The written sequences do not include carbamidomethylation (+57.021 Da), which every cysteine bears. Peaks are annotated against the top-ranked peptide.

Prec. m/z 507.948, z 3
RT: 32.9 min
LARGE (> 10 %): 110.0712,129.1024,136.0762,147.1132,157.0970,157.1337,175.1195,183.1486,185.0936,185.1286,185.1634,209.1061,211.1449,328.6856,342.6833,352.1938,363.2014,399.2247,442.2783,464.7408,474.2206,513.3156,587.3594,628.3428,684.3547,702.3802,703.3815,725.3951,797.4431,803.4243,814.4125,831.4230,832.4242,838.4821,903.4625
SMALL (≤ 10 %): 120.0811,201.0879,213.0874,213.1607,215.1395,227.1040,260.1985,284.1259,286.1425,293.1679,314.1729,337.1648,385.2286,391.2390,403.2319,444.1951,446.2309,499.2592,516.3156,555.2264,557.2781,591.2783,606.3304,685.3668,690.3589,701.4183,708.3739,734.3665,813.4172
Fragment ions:
y1 +R 175.1195
y4 +PGI 442.2783
y5 +A 513.3156
y6 +D 628.3428
y7 +P 725.3951
y7++ 363.2014
y8 +L 838.4821
b2 +AH 209.1061
b3 +Q 337.1648
b4 +H 474.2206
b5++ +P 286.1425
b6 +L 684.3547
b6++ 342.6833
b7 +L 797.4431
b7++ 399.2247
y7-NH3 708.3739
int(PDA) 284.1259
imm H 110.0712
Likeliest peptide: AHQHPLLPDAPGIR [0.99]
Elemental formula: C68H108N22O18
Monoisotopic mass: 1520.8212 Da
Backbone bonds with an ion: 10 of 13
Source protein: Endosialin (Cd248, Q91V98)
Protein positions: 574-587
Organism: Mus musculus

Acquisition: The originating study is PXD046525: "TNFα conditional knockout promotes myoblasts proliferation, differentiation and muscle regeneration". The sample was taken from Mus musculus. Experimental condition: material: primary myoblasts; genotype: floxed control (Tnf flox); time: 2 days differentiation; extract: cytoplasmic protein fraction. The peptides result from digestion with trypsin. Spectra from Orbitrap Exploris 480, fragmentation method HCD.